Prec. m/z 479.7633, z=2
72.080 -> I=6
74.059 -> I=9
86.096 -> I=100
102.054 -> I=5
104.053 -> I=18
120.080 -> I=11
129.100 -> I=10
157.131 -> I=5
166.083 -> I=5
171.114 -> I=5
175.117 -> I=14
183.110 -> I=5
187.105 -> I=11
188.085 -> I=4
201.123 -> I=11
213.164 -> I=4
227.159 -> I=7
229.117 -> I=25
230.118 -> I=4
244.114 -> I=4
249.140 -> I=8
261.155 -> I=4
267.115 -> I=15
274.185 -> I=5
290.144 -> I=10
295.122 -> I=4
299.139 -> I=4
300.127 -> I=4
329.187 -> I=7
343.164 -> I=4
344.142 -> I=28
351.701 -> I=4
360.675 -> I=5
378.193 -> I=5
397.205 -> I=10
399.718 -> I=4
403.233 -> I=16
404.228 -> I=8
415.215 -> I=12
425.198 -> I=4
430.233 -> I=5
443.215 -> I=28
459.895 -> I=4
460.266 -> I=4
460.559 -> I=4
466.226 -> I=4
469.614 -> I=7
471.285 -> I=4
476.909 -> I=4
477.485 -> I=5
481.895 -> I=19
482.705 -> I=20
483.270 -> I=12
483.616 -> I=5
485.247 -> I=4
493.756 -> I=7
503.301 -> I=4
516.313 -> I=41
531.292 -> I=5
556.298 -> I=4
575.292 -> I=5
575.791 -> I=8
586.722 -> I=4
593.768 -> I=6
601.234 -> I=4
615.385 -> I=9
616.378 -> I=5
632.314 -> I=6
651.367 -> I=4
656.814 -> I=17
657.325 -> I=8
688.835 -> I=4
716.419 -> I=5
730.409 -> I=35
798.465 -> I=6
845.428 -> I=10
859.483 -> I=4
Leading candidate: LDDVILDR
P(correct): 0.90
Competing matches: nothing close
Modified residues: none
Formula: C41H71N11O15
Theoretical neutral mass: 957.5131 Da
Precursor error: -1.1 ppm
Intensity explained: 48%
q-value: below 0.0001
Taxon: Pseudomonas putida
Neutral mass: 957.512 Da
Marked peaks: 72.080 = imm. V | 86.096 = imm. L/I | 175.117 = y1+ | 201.123 = a2+ | 229.117 = b2+ | 290.144 = y2+ | 344.142 = b3+ | 403.233 = y3+ | 415.215 = a4+ | 425.198 = b4-H2O+ | 443.215 = b4+ | 516.313 = y4+ | 556.298 = b5+ | 615.385 = y5+ | 651.367 = b6-H2O+ | 730.409 = y6+ | 845.428 = y7+

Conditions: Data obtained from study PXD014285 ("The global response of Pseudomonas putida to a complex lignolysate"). Origin (species): Pseudomonas putida KT2440. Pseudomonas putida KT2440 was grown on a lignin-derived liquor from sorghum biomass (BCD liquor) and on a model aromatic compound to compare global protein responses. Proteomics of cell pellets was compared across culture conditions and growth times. Cell pellet proteins extracted, quantified by BioRad DC assay, reduced, alkylated, trypsin digested; 20 ug peptides analysed on Agilent 1290 UHPLC coupled to 6550 iFunnel Q-TOF. Recorded for this sample: strain: KT2440; material: cell pellet; time: 10 hours. The digest was prepared with trypsin. Mass spectrometer: 6550 iFunnel Q-TOF LC/MS.